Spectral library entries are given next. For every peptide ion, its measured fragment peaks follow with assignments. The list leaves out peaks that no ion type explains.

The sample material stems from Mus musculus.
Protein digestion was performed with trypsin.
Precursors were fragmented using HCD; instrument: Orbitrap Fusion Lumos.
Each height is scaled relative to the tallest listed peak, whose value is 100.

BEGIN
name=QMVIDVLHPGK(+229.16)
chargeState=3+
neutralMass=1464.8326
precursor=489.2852
#Ion m/z	Relative	Annotation
223.155	2	int LH-CO
229.118	2	int ID
230.170	6	cleaved tag
232.111	4	a2
235.119	2	int HP
242.096	6	b2-H2O
251.150	3	int LH
260.106	2	b2
265.679	8	y3^2+
328.187	12	int VID
334.208	5	y4^2+
341.164	5	b3-H2O
342.148	2	b3-NH3
350.219	2	int VLH
376.276	14	y1
427.255	3	int VIDV
433.297	20	y2
454.248	2	b4-H2O
465.245	3	int DVLH
497.798	3	y7^2+
530.350	100	y3
569.275	18	b5-H2O
649.398	4	y4-H2O
667.409	5	y4
668.343	10	b6-H2O
780.492	2	y5
781.427	3	b7-H2O
END
Confidence: 99%

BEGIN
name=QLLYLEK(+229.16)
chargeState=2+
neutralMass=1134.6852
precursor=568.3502
#Ion m/z	Relative	Annotation
136.076	48	imm Y
214.155	54	a2
224.140	29	b2-H2O
225.123	7	b2-NH3
230.170	34	cleaved tag
242.150	29	b2
249.160	19	int LY-CO
277.155	8	int LY
337.224	15	b3-H2O
338.208	14	b3-NH3
355.234	26	b3
376.276	69	y1
487.309	13	y2-H2O
500.288	4	b4-H2O
505.319	89	y2
559.345	4	p-H2O^2+
618.403	100	y3
781.466	98	y4
894.550	63	y5
END
Confidence: 99%

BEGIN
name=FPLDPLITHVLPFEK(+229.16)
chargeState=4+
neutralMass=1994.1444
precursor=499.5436
#Ion m/z	Relative	Annotation
120.081	35	imm F
183.149	11	int PL-CO
211.144	9	int PL
217.133	21	a2
230.170	19	cleaved tag
239.114	7	int TH
244.157	6	y2-H2O^2+
245.128	12	b2
326.171	29	int PLD
338.182	9	int THV
376.276	100	y1
451.266	7	int ITHV
473.239	23	b4
487.308	36	y2-H2O
505.318	81	y2
508.782	11	b9-H2O^2+
517.787	30	b9^2+
518.289	38	b9^2+ isotope
562.335	9	int PLITH
567.321	8	b10^2+
652.386	13	y3
661.403	9	int PLITHV
683.376	6	b6
749.439	9	y4
796.460	8	b7
879.496	19	b8-H2O
880.500	20	b8-H2O isotope
897.507	25	b8
1034.566	10	b9
1035.569	12	b9 isotope
END
Confidence: 95%

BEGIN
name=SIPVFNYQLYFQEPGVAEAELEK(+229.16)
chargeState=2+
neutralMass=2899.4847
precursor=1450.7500
#Ion m/z	Relative	Annotation
120.081	9	imm F
136.076	8	imm Y
169.133	17	int PV-CO
197.128	20	int PV
230.170	22	cleaved tag
262.119	11	int FN
292.129	7	int YQ
344.197	14	int PVF
376.276	29	y1
406.172	9	int NYQ
425.182	8	int FNY
458.240	16	int PVFN
505.318	16	y2
618.403	26	y3
621.303	22	int PVFNY
747.445	15	y4
749.362	10	int PVFNYQ
818.482	29	y5
947.524	16	y6
1018.561	32	y7
1174.651	9	y9
1253.695	8	y10-H2O
1271.704	100	y10
1382.736	9	y11-H2O
1400.748	15	y11
1511.780	9	y12-NH3
1528.806	7	y12
1675.873	15	y13
1838.937	6	y14
END
Confidence: 99%

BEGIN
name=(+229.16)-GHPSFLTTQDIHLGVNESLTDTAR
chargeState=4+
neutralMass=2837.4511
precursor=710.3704
#Ion m/z	Relative	Annotation
120.081	25	imm F
175.119	15	y1
230.170	25	cleaved tag
251.150	18	int IH
287.192	21	b1
295.666	59	b4-H2O^2+
304.671	36	b4^2+
345.141	9	int TQD
347.204	28	y3
369.200	29	b5-H2O^2+
396.255	31	a2
424.250	100	b2
563.278	14	y5
590.324	12	b4-H2O
657.338	10	b10^2+
755.404	16	b5
763.394	26	y7
1006.479	23	y9
1105.547	10	y10
1162.569	66	y11
1275.654	32	y12
1276.657	43	y12 isotope
1412.711	13	y13
1413.715	20	y13 isotope
END
Confidence: 99%

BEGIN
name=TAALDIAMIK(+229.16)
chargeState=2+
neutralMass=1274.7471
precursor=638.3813
#Ion m/z	Relative	Annotation
145.097	21	a2
157.134	11	int AL-CO
173.092	50	b2
185.128	10	int AL
201.123	6	int LD-CO
226.119	4	b3-H2O
229.118	9	int LD
230.170	37	cleaved tag
244.129	51	b3
300.156	33	int ALD
329.219	4	a4
357.214	4	b4
371.193	8	int AALD
376.276	86	y1
454.230	11	b5-H2O
472.240	13	b5
489.360	57	y2
620.400	66	y3
691.438	100	y4
804.521	31	y5
919.548	34	y6
1032.632	8	y7
END
Confidence: 99%